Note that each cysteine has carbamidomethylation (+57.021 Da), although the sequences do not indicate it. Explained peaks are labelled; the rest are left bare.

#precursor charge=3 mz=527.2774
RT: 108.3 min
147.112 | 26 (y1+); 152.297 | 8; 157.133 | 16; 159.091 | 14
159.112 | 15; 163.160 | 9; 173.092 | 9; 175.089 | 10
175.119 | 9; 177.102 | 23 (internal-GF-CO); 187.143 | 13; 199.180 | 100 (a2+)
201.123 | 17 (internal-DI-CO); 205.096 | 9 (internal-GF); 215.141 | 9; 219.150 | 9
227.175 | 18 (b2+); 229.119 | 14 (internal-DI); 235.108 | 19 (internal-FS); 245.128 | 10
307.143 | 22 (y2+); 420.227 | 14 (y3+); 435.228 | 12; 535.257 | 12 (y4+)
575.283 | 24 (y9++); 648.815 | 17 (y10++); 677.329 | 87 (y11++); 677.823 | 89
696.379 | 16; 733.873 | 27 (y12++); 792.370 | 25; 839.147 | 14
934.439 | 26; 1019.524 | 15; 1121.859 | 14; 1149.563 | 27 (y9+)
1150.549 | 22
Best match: ILGFSEELRDICK
Match probability: 99%
Modifications: only the fixed ones | Theoretical neutral mass: 1578.8076 Da | Explained intensity: 55% | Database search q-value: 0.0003 | Protein match: HD family phosphohydrolase (B9G79_03785, A0A1Z3N5L0) | Residues: 235-247 | Taxon: Bdellovibrio bacteriovorus | Measured neutral mass: 1578.810 Da | Residues whose order the peaks leave open: S5-R9

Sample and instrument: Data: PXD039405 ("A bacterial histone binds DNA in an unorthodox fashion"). Sample details: organism: Bdellovibrio bacteriovorus; material: cells; extract: whole cell extract; method: Q Exactive, HCD, 120 min gradient. Digestion was done with trypsin. The data were collected using HCD fragmentation.